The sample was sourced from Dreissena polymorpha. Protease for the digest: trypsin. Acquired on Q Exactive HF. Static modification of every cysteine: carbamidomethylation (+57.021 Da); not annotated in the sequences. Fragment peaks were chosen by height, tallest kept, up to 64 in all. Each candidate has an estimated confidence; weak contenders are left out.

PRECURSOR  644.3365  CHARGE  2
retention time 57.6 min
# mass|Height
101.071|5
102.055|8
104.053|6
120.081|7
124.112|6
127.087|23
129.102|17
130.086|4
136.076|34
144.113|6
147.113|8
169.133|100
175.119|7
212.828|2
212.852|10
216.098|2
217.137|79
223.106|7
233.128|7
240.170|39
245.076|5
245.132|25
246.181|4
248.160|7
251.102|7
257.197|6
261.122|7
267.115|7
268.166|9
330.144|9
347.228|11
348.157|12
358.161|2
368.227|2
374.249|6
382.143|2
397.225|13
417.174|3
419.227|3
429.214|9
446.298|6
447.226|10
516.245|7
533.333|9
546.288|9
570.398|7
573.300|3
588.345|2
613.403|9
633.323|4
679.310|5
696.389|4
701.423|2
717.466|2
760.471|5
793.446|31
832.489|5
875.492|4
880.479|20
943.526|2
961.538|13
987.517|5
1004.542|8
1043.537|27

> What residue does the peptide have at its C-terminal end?
Lysine, symbol K.

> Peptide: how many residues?
11 residues in total.

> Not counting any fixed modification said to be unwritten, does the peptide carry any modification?
No, nothing to report.

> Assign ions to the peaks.
217.137 [a2] | 136.076 [imm. Y] | 793.446 [y7] | 1043.537 [y9] | 245.132 [b2] | 880.479 [y8] | 129.102 [y1-H2O] | 397.225 [y7++] | 348.157 [YSP internal] | 347.228 [y3] | 447.226 [PYSV internal] | 533.333 [y5] | 330.144 [YSP-H2O internal] | 147.113 [y1] | 248.160 [y2] | 104.053 [imm. M] | 446.298 [y4] | 696.389 [y6] | 130.086 [y1-NH3] | 382.143 [MYS internal]

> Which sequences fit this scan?
LMYSPYSVVTK [99%]